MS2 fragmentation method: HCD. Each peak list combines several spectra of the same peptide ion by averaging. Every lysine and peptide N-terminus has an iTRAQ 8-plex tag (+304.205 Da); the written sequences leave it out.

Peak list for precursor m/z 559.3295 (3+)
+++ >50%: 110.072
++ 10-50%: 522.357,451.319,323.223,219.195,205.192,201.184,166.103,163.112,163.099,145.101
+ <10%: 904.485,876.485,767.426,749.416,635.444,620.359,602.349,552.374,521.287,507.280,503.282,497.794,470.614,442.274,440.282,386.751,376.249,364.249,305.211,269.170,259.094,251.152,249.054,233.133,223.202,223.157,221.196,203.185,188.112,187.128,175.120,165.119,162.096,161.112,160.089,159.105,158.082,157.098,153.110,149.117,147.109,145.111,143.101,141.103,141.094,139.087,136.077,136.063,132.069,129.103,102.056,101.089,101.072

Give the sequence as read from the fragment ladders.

The 3+ precursor at m/z 559.3295 corresponds to a neutral mass of 1674.967 Da.

Reading the y ions from the C-terminus, with water plus a proton (19.018) as the start:
y1 451.319: +432.301 = K(+304.21)
y2 522.357: +71.038 = A
y3 635.444: +113.087 = L/I
Subtracting the last y ion from MH+: 1040.53 = a gap that this step does not resolve

b series, N-terminal residue first, counted from a proton (1.007):
b2 521.287: +520.280 = a gap (could be C + L/I, or D + T, or E + S, after taking off the terminal +304.21, in either order)
b3 620.359: +99.072 = V
b4 767.426: +147.067 = F
b5 904.485: +137.059 = H

b 904.485 plus y 635.444 differs from the neutral mass plus two protons by 137.05 = H

Putting the steps together: {520.280}VFHHLAK. This is not a full sequence. L stands for leucine or isoleucine, which have the same mass.

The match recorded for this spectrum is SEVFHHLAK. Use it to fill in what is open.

520.280 Da is (+304.21)-SE, whose residues add up to 520.280.
Whole peptide: calculated 1674.967 Da, measured 1674.967.

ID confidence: almost certain, 99%
Fragment matches: 102.056: imm. E | 110.072: imm. H | 305.211: whole tag | 364.249: a1 | 386.751: y4++ | 451.319: y1 | 503.282: b2-H2O | 521.287: b2 | 522.357: y2 | 602.349: b3-H2O | 620.359: b3 | 635.444: y3 | 749.416: b4-H2O | 767.426: b4 | 876.485: a5 | 904.485: b5